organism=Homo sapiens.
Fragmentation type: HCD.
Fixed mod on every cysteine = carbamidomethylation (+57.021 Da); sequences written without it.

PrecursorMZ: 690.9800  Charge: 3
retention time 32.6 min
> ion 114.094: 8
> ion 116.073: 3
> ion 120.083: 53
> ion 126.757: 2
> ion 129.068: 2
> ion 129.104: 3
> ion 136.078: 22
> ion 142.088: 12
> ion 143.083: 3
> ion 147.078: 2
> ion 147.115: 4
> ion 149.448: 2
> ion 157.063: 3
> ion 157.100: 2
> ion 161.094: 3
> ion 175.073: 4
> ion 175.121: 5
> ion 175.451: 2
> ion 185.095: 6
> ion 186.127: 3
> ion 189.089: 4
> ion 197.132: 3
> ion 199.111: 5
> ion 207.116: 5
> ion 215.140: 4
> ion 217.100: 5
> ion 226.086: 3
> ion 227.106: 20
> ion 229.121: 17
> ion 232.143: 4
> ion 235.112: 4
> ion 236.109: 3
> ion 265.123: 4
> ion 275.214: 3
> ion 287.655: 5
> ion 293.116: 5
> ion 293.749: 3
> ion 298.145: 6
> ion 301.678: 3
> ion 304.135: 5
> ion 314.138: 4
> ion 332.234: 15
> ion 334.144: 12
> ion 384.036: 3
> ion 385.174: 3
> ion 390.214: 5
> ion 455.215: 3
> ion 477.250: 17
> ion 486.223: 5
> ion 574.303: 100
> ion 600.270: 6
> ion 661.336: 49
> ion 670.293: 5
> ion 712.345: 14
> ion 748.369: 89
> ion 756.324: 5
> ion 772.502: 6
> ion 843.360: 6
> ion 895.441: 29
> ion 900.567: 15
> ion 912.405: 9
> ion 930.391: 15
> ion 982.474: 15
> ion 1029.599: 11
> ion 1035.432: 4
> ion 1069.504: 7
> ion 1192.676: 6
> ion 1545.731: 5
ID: [+42.0106]-VSPEATNSSSSSFSSPSSAGR
Confidence: fairly high
Other contenders: n/a
Molecular formula: C83H131N25O37; Intensity explained: 69%; Observed mass: 2069.918 Da; Order not fixed by the main ion series: P3-E4, A5-S10, S18-A19
What each peak is: 574.303 is y(6), 748.369 is y(8), 120.083 is imm(F), 661.336 is y(7), 895.441 is y(9), 227.106 is PE internal, 229.121 is b(2), 477.250 is y(5), 982.474 is y(10), 142.088 is b(1), 114.094 is a(1), 1069.504 is y(11), 600.270 is PEATNS internal, 298.145 is PEA internal, 185.095 is SP internal, 287.655 is y(6)++, 199.111 is PE-CO internal, 217.100 is SF-H2O internal, 207.116 is SF-CO internal, 390.214 is y(4), 175.121 is y(1), 232.143 is y(2), 235.112 is SF internal, 314.138 is SPE internal, 175.073 is SS internal, 157.063 is SS-H2O internal, 455.215 is b(4), 385.174 is SPEA internal, 157.100 is SP-CO internal, 147.078 is SS-CO internal, 129.068 is AG internal